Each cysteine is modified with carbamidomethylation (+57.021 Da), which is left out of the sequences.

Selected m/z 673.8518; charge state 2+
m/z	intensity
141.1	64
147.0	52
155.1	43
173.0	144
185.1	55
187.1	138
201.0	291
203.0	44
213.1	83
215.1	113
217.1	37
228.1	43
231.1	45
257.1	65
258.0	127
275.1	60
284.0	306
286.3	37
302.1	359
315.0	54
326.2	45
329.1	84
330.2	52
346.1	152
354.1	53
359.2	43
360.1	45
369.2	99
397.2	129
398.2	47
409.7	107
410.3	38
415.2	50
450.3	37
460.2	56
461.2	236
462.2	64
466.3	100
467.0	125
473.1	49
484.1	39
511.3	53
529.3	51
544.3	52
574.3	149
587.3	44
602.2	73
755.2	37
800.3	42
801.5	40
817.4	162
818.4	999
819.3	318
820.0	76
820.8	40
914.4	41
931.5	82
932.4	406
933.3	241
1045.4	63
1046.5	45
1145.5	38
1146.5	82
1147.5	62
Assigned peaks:
m/z 147.0: y1
m/z 173.0: a2
m/z 201.0: b2
m/z 257.1: y2-H2O
m/z 258.0: y2-NH3
m/z 275.1: y2
m/z 284.0: b3-H2O
m/z 302.1: b3
m/z 329.1: y3-NH3
m/z 346.1: y3
m/z 397.2: b4-H2O
m/z 409.7: y7(2+)
m/z 415.2: b4
m/z 461.2: y4
m/z 462.2: y4 M+1
m/z 467.0: y8(2+)
m/z 511.3: b5-H2O
m/z 529.3: b5
m/z 574.3: y5
m/z 800.3: y7-H2O
m/z 818.4: y7
m/z 819.3: y7 M+1
m/z 932.4: y8
m/z 933.3: y8 M+1
m/z 1045.4: y9
m/z 1046.5: y9 M+1
m/z 1146.5: y10
m/z 1147.5: y10 M+1
Sequence: AETLNPFLN[Deamidated]AQK, very high, 98%
Chemical formula: C60H95N15O20
Monoisotopic mass: 1345.6878 Da
Precursor mass error: +0.9 ppm
Intensity explained: 69%
Bond coverage: 9 of 11
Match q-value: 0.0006
Organism: Filifactor alocis
Precursor neutral mass: 1345.689 Da

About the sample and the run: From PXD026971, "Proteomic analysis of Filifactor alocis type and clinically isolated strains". The sample material stems from Filifactor alocis. Sample conditions: material: cells; medium: fastidious anaerobe agar; time: 3 days; extract: tryptic digest (PreOmics iST). Proteolysis: trypsin. Instrument used: Orbitrap Fusion. Fragmentation used: HCD. Fragments were measured at unit resolution, so match them within 0.5 m/z.